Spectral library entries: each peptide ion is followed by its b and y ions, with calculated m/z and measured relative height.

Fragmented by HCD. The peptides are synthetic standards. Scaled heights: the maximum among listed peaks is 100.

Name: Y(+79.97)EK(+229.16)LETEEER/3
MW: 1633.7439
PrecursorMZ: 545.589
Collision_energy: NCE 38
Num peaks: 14
175.119 78 y1
304.162 35 y2
365.672 14 b3²⁺
373.080 23 b2
433.204 24 y3
486.736 5 b5²⁺
562.247 31 y4
631.843 41 y8²⁺
663.294 100 y5
696.364 7 y9²⁺
730.337 89 b3
792.337 51 y6
843.422 15 b4
905.421 17 y7

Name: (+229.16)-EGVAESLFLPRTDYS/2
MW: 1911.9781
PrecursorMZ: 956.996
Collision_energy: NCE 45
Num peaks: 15
269.113 9 y2
359.213 75 b1
416.234 100 b2
515.303 79 b3
586.340 56 b4
641.289 3 y5
715.382 67 b5
738.342 20 y6
802.414 90 b6
851.426 5 y7
915.498 29 b7
998.494 2 y8
1062.567 12 b8
1111.578 4 y9
1198.610 5 y10

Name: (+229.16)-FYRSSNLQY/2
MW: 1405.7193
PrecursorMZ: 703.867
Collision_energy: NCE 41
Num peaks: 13
182.081 47 y1
377.239 74 b1
435.737 9 b5²⁺
492.759 100 b6²⁺
540.302 90 b2
549.301 22 b7²⁺
613.330 24 b8²⁺
696.403 10 b3
867.432 22 y7
870.467 17 b5
984.510 98 b6
1030.495 22 y8
1097.594 16 b7

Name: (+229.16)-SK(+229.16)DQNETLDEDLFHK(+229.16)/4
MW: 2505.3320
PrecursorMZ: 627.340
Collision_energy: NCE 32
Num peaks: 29
257.171 58 y2²⁺
330.705 23 y3²⁺
337.734 1 b2²⁺
376.276 41 y1
387.247 16 y4²⁺
395.247 23 b3²⁺
444.761 7 y5²⁺
459.276 4 b4²⁺
509.282 10 y6²⁺
513.335 57 y2
516.298 5 b5²⁺
580.819 13 b6²⁺
623.337 18 y8²⁺
631.343 17 b7²⁺
660.403 20 y3
673.861 3 y9²⁺
687.885 14 b8²⁺
711.028 4 b14³⁺
745.399 34 b9²⁺
773.487 2 y4
789.487 3 b3
795.404 1 y11²⁺
809.920 11 b10²⁺
859.433 6 y12²⁺
867.433 100 b11²⁺
888.514 2 y5
923.975 31 b12²⁺
997.510 11 b13²⁺
1132.584 1 y7

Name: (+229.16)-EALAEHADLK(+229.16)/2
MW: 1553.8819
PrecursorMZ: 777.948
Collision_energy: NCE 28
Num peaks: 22
359.213 27 b1
376.276 30 y1
406.745 2 y5²⁺
430.250 26 b2
489.360 100 y2
533.772 5 b8²⁺
543.334 33 b3
563.327 2 y8²⁺
598.845 8 y9²⁺
604.387 21 y3
614.371 28 b4
675.424 25 y4
743.414 45 b5
812.483 36 y5
880.473 18 b6
941.525 15 y6
951.510 10 b7
1012.562 19 y7
1066.537 44 b8
1125.646 7 y8
1179.621 7 b9
1196.684 9 y9

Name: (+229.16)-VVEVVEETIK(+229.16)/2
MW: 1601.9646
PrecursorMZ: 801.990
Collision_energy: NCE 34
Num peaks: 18
329.239 100 b1
376.276 87 y1
428.307 56 b2
489.360 30 y2
557.350 95 b3
590.407 44 y3
656.418 71 b4
719.450 39 y4
755.486 53 b5
848.493 54 y5
884.529 39 b6
947.561 58 y6
1013.572 36 b7
1046.630 36 y7
1114.619 26 b8
1175.672 40 y8
1227.703 6 b9
1274.740 60 y9

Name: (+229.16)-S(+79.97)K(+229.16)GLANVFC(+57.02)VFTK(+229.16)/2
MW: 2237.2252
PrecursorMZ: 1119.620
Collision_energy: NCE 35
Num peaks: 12
376.276 100 y1
397.169 14 b1
477.323 95 y2
624.392 98 y3
723.460 22 y4
883.491 59 y5
921.539 59 y12²⁺
1030.559 58 y6
1129.628 18 y7
1243.671 27 y8
1314.708 32 y9
1484.813 28 y11

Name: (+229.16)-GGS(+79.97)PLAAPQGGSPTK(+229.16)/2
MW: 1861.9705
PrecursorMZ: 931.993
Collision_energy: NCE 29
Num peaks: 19
287.192 4 b1
344.213 6 b2
376.276 26 y1
500.785 3 y8²⁺
511.211 36 b3
574.376 41 y3
661.408 7 y4
676.890 2 y12²⁺
718.430 7 y5
721.348 17 b5
775.451 21 y6
792.385 35 b6
863.423 48 b7
903.510 4 y7
1000.562 100 y8
1071.600 44 y9
1088.534 3 b9
1142.637 20 y10
1352.774 68 y12

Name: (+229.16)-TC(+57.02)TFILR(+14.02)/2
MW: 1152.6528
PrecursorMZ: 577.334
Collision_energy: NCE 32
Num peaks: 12
189.135 100 y1
302.219 3 y2
331.218 16 b1
415.303 3 y3
491.249 6 b2
562.371 5 y4
592.296 25 b3
663.419 7 y5
739.365 48 b4
823.449 15 y6
852.449 58 b5
965.533 33 b6

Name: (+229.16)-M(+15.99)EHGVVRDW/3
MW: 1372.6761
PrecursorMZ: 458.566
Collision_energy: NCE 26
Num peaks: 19
205.097 3 y1
320.124 1 y2
322.157 34 b3²⁺
350.668 23 b4²⁺
366.195 2 y6²⁺
377.206 2 b1
400.202 8 b5²⁺
434.725 12 y7²⁺
449.736 2 b6²⁺
476.225 6 y3
499.246 2 y8²⁺
506.248 16 b2
575.294 48 y4
585.300 3 b8²⁺
643.307 2 b3
674.362 25 y5
700.329 2 b4
731.383 100 y6
868.442 2 y7